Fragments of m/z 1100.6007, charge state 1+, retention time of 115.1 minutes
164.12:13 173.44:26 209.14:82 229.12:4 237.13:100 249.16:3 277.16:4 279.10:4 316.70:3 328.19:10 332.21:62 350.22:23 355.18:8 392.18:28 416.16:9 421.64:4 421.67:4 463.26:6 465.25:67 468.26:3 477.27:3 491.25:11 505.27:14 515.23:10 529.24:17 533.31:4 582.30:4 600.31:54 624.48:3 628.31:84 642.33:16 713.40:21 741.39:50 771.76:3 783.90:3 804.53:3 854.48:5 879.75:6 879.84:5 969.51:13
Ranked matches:
1) HVIDYILDL	secure
Modified residues: none
Monoisotopic mass: 1099.5914 Da
Matched intensity: 73%
Bonds covered: 7 of 8
Measured neutral mass: 1099.593 Da
Residues whose order the peaks leave open: H1-V2
Assignments:
237.13  b2
628.31  b5
209.14  a2
465.25  b4
600.31  a5
741.39  b6
392.18  internal-IDY
350.22  b3
713.40  a6
505.27  internal-IDYI
969.51  b8
491.25  internal-VIDY
328.19  internal-VID
854.48  b7
277.16  internal-YI
229.12  y2-H2O
279.10  internal-DY
249.16  internal-YI-CO

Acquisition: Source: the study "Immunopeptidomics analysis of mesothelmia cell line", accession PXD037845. Sample origin: Homo sapiens. The peptides were measured without protease digestion. Tandem mass spectra were obtained on Orbitrap Fusion.